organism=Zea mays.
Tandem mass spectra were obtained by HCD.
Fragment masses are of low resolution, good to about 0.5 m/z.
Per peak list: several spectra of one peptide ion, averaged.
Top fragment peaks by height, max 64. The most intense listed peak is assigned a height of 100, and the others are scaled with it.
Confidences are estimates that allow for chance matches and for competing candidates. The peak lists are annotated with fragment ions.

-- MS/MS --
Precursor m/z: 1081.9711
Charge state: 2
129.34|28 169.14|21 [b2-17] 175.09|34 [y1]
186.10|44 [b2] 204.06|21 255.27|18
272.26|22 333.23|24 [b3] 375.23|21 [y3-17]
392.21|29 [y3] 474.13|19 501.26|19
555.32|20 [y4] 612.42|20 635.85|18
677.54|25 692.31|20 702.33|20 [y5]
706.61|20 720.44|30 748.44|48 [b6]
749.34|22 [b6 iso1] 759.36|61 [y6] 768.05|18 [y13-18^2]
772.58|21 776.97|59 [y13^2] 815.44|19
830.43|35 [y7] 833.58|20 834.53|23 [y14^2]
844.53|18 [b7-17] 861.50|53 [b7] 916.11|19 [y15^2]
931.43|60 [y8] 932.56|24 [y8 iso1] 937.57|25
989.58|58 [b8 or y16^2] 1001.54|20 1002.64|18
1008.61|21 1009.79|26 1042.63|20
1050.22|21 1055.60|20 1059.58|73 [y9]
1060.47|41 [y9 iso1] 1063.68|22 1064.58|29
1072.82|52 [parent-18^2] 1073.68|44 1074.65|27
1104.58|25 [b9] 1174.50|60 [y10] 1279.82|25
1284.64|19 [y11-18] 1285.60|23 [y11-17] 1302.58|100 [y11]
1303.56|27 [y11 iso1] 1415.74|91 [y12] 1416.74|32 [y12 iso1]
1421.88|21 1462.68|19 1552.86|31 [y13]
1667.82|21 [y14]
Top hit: GQFYDHLQDQTAGFYGC(cam)R
Assignment confidence: 0.99
Competing matches: none found
Modified residues: carbamidomethylation on C17
Chemical formula: C95H131N27O30S
Residues whose order the peaks leave open: G1-Q2, G16-C17